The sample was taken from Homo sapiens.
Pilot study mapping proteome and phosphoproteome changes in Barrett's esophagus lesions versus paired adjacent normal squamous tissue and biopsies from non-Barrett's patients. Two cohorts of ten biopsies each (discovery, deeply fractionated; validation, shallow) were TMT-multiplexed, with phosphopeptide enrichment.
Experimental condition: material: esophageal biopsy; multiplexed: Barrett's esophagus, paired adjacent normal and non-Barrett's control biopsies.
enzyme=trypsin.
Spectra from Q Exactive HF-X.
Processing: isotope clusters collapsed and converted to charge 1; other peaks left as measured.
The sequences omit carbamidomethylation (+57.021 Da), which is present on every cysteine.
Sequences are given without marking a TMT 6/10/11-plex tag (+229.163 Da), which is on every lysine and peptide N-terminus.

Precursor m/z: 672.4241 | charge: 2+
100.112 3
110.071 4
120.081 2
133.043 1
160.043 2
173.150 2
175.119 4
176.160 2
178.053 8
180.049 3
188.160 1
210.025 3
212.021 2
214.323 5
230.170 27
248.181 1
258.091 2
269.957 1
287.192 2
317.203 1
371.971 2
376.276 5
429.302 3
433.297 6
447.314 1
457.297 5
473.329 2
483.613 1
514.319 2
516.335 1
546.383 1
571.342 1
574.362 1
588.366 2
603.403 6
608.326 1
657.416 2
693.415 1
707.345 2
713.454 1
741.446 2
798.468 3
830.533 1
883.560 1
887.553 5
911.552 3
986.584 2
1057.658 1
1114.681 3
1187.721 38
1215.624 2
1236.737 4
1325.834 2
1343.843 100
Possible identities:
1. IGGGGVQLGK (prob. 85%)
Mass error: -0.1 ppm | Backbone bonds with an ion: 6 of 9 | Protein: Desmocollin-2 (DSC2, Q02487) | Residues: 685-694 | Neutral mass: 1342.834 Da | Stretches of unproven order: I1-G3, V6-Q7
Ion assignments: 376.276 [y1]; 433.297 [y2]; 546.383 [y3]; 830.533 [y6]; 887.553 [y7]; 457.297 [b3]; 514.319 [b4]; 571.342 [b5]; 798.468 [b7]; 911.552 [b8]; 657.416 [y4-NH3]; 429.302 [a3]; 883.560 [a8]; 1343.843 [precursor]; 230.170 [whole tag]